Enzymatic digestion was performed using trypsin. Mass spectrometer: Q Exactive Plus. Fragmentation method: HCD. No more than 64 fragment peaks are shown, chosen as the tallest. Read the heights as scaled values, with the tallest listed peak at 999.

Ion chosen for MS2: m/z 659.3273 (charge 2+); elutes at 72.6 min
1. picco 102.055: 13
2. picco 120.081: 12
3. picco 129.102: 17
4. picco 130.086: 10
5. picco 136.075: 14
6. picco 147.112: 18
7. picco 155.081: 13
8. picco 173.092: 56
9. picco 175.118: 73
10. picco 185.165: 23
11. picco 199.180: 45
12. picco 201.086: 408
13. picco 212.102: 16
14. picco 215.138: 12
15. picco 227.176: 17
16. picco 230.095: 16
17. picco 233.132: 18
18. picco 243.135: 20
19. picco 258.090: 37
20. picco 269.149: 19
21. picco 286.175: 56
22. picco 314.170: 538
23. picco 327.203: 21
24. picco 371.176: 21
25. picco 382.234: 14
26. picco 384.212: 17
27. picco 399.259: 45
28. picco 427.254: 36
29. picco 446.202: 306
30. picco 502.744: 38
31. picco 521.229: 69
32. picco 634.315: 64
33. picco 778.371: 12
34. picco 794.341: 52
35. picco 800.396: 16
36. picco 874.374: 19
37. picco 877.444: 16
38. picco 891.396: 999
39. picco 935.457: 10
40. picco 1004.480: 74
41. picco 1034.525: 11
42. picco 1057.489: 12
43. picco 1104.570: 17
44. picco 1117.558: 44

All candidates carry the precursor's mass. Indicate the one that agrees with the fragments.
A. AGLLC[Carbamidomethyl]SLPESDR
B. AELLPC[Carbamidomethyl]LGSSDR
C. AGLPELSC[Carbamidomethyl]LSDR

B fits best. b and y ions that find a matching peak: 1 for A, 12 for B and 1 for C.

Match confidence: 99%
Peak identities: 891.396 y8 | 314.170 b3 | 201.086 b2 | 446.202 y8++ | 1004.480 y9 | 175.118 y1 | 521.229 y5 | 634.315 y6 | 173.092 a2 | 286.175 a3 | 794.341 y7 | 199.180 int(LL-CO) | 399.259 a4 | 1117.558 y10 | 502.744 y9++ | 258.090 int(PC[Carbamidomethyl]) | 427.254 b4 | 371.176 int(LPC[Carbamidomethyl]) | 243.135 int(EL) | 874.374 y8-NH3 | 227.176 int(LL) | 230.095 int(PC[Carbamidomethyl]-CO) | 102.055 E immonium | 215.138 int(EL-CO)